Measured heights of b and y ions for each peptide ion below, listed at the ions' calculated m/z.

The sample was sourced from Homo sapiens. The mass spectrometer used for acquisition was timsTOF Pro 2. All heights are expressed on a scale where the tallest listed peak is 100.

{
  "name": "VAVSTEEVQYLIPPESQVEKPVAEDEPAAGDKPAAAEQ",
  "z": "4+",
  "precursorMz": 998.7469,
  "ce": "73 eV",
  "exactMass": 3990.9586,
  "mz_array": [357.213, 418.193, 458.261, 489.230, 563.280, 586.283, 587.304, 714.378, 716.346, 815.415, 886.427, 943.473, 957.464, 1028.501, 1106.536, 1125.548, 1125.553, 1162.605, 1219.620, 1282.112, 1330.638, 1703.849],
  "intensity_array": [49, 74, 48, 24, 74, 56, 60, 55, 61, 100, 39, 53, 91, 56, 99, 19, 10, 32, 43, 44, 46, 43],
  "ann": ["b4", "y4", "b5", "y5", "y12^2+", "y6", "b6", "y7", "b7", "b8", "y9", "b9", "y10", "y11", "b10", "y22^2+", "y12", "b21^2+", "b11", "y25^2+", "y26^2+", "b32^2+"]
}

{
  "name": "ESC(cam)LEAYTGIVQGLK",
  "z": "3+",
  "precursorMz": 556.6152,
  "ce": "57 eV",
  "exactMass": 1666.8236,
  "mz_array": [217.082, 223.142, 260.197, 317.218, 377.113, 445.277, 490.197, 544.345, 619.239, 657.429, 690.276, 714.451, 815.499, 978.562],
  "intensity_array": [21, 29, 22, 41, 48, 19, 29, 100, 19, 18, 20, 83, 22, 8],
  "ann": ["b2", "y4^2+", "y2", "y3", "b3", "y4", "b4", "y5", "b5", "y6", "b6", "y7", "y8", "y9"]
}

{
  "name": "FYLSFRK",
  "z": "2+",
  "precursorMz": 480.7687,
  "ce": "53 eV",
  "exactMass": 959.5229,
  "mz_array": [303.214, 311.139, 511.255, 650.398, 813.462],
  "intensity_array": [21, 52, 36, 100, 30],
  "ann": ["y2", "b2", "b4", "y5", "y6"]
}

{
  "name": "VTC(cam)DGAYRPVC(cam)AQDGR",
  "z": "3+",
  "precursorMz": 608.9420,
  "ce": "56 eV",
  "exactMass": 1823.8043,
  "mz_array": [232.140, 546.263, 675.323, 706.294, 732.836, 805.362, 812.851, 863.375, 902.415, 1464.665],
  "intensity_array": [64, 59, 54, 28, 100, 52, 51, 55, 25, 17],
  "ann": ["y2", "y5", "y12^2+", "y6", "y13^2+", "y7", "y14^2+", "y15^2+", "y8", "y13"]
}

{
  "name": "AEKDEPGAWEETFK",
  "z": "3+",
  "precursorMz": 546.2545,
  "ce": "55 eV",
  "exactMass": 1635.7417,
  "mz_array": [201.087, 294.181, 327.161, 329.182, 395.229, 444.209, 524.271, 573.251, 653.314, 670.304, 672.291, 727.326, 798.363, 839.393, 910.430, 967.452, 1064.505],
  "intensity_array": [30, 100, 28, 28, 21, 32, 39, 18, 51, 19, 21, 10, 23, 23, 24, 28, 3],
  "ann": ["b2", "y2", "y5^2+", "b3", "y3", "b4", "y4", "b5", "y5", "b6", "b12^2+", "b7", "b8", "y6", "y7", "y8", "y9"]
}

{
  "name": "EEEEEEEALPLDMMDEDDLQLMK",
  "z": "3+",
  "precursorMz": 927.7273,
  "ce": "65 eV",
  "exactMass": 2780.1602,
  "mz_array": [259.092, 278.153, 374.207, 388.135, 391.237, 496.242, 517.178, 519.296, 632.380, 646.220, 747.407, 775.263, 847.378, 862.434, 903.920, 904.305, 975.343, 991.477, 1068.481, 1088.427, 1106.503, 1185.479, 1237.544, 1368.584, 1413.590, 1483.611, 1544.631, 1596.695, 1693.748],
  "intensity_array": [100, 31, 26, 40, 50, 21, 34, 27, 43, 47, 16, 44, 73, 57, 33, 18, 49, 72, 5, 28, 29, 24, 4, 37, 4, 12, 16, 11, 20],
  "ann": ["b2", "y2", "y6^2+", "b3", "y3", "y8^2+", "b4", "y4", "y5", "b5", "y6", "b6", "y14^2+", "y7", "y15^2+", "b7", "b8", "y8", "y18^2+", "b9", "y9", "b10", "y10", "y11", "b12", "y12", "b13", "y13", "y14"]
}

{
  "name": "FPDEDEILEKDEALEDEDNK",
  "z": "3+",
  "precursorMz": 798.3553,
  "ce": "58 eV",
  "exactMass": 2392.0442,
  "mz_array": [245.128, 261.156, 360.155, 376.183, 431.693, 489.198, 505.225, 604.225, 620.252, 653.294, 717.815, 730.825, 733.268, 749.295, 774.357, 822.886, 830.899, 846.352, 862.379, 887.407, 895.421, 933.416, 944.920, 952.934, 959.436, 1009.442, 1017.455, 1062.459, 1066.955, 1074.969, 1088.478, 1123.495, 1123.977, 1177.485, 1305.580, 1434.623, 1460.643, 1531.680, 1547.707, 1644.764, 1660.791],
  "intensity_array": [6, 48, 31, 29, 7, 16, 58, 33, 100, 58, 31, 56, 63, 76, 39, 32, 44, 42, 33, 58, 53, 37, 18, 39, 6, 24, 76, 15, 35, 66, 24, 41, 55, 24, 27, 7, 31, 29, 27, 7, 27],
  "ann": ["b2", "y2", "b3", "y3", "y7^2+", "b4", "y4", "b5", "y5", "y11^2+", "y12^2+", "b12^2+", "b6", "y6", "y13^2+", "b14^2+", "y14^2+", "b7", "y7", "b15^2+", "y15^2+", "y8", "b16^2+", "y16^2+", "b8", "b17^2+", "y17^2+", "y9", "b18^2+", "y18^2+", "b9", "y19^2+", "b19^2+", "y10", "y11", "y12", "b12", "b13", "y13", "b14", "y14"]
}

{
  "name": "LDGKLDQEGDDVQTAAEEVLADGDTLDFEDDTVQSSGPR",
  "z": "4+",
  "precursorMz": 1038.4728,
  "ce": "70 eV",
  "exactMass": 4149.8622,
  "mz_array": [252.132, 272.172, 329.193, 416.225, 503.257, 631.316, 642.346, 730.384, 770.404, 783.358, 793.371, 831.432, 833.881, 893.411, 946.459, 1061.486, 1064.008, 1071.495, 1186.522, 1190.528, 1283.575, 1285.591, 1293.588, 1337.597, 1407.644, 1452.624, 1585.734, 1711.250],
  "intensity_array": [71, 71, 92, 82, 65, 75, 45, 20, 11, 58, 87, 100, 79, 77, 53, 54, 61, 25, 24, 28, 54, 36, 46, 47, 52, 19, 47, 82],
  "ann": ["y5^2+", "y2", "y3", "y4", "y5", "y6", "b6", "y7", "b7", "y14^2+", "b15^2+", "y8", "y15^2+", "b17^2+", "y9", "y10", "b20^2+", "b10", "b11", "y11", "y24^2+", "b12", "b25^2+", "y12", "b27^2+", "y13", "b15", "b32^2+"]
}

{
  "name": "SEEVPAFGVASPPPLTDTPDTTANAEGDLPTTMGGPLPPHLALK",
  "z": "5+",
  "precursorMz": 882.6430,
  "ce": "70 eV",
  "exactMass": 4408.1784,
  "mz_array": [217.082, 260.197, 346.124, 388.245, 444.318, 445.193, 581.377, 678.430, 760.351, 765.429, 775.482, 817.373, 888.567, 916.441, 972.517, 985.619, 1008.035, 1042.641, 1065.057, 1074.510, 1099.662, 1100.575, 1171.563, 1201.623, 1230.703, 1432.798, 1529.851, 1814.983],
  "intensity_array": [36, 68, 100, 29, 48, 43, 51, 22, 28, 88, 78, 46, 41, 7, 7, 7, 59, 28, 54, 17, 59, 29, 35, 34, 33, 7, 22, 9],
  "ann": ["b2", "y2", "b3", "y7^2+", "y4", "b4", "y5", "y6", "b7", "y15^2+", "y7", "b8", "y8", "b9", "y19^2+", "y9", "y20^2+", "y10", "y21^2+", "b11", "y11", "y22^2+", "b12", "y24^2+", "y12", "y14", "y15", "y18"]
}

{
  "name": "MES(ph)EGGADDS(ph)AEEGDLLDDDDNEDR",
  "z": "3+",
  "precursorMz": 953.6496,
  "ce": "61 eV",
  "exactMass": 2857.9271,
  "mz_array": [261.090, 290.146, 419.188, 428.089, 497.173, 533.231, 553.715, 557.131, 610.257, 614.153, 648.258, 671.174, 696.281, 742.211, 760.803, 763.285, 825.324, 857.238, 878.312, 972.265, 993.339, 1059.369, 1106.423, 1151.909, 1219.507, 1334.534, 1339.343, 1391.556, 1468.386, 1520.598, 1525.407, 1640.434, 1753.518],
  "intensity_array": [18, 17, 13, 9, 19, 55, 21, 15, 12, 10, 19, 6, 20, 12, 17, 44, 9, 13, 31, 8, 100, 19, 25, 20, 12, 7, 4, 20, 15, 11, 6, 12, 5],
  "ann": ["b2", "y2", "y3", "b3", "y8^2+", "y4", "y9^2+", "b4", "y10^2+", "b5", "y5", "b6", "y12^2+", "b7", "y13^2+", "y6", "y14^2+", "b8", "y7", "b9", "y8", "y18^2+", "y9", "y21^2+", "y10", "y11", "b12", "y12", "b13", "y13", "b14", "b15", "b16"]
}